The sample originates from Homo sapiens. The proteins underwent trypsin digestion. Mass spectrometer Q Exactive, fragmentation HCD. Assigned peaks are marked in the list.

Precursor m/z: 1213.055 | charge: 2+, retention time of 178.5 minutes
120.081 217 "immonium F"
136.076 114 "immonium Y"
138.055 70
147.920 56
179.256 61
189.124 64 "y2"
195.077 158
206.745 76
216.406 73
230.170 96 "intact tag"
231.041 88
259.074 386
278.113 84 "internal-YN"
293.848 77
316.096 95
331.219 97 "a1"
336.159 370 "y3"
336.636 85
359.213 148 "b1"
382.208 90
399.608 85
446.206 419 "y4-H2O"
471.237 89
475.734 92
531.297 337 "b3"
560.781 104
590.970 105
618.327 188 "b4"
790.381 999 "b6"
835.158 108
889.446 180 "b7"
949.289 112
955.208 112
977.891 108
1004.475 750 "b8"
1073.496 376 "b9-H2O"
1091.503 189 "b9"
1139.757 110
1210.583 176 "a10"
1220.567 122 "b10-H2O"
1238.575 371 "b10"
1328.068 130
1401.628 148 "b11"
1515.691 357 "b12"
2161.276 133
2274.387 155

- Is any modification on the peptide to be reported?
  Yes: a TMT 6/10/11-plex tag on the N-terminus and oxidation on M18.

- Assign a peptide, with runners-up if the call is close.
  [TMT6plex]-ETASGDVDSFYNFADIQM[Oxidation]GI
Est. probability: 0.99

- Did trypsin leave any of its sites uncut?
  No site was missed.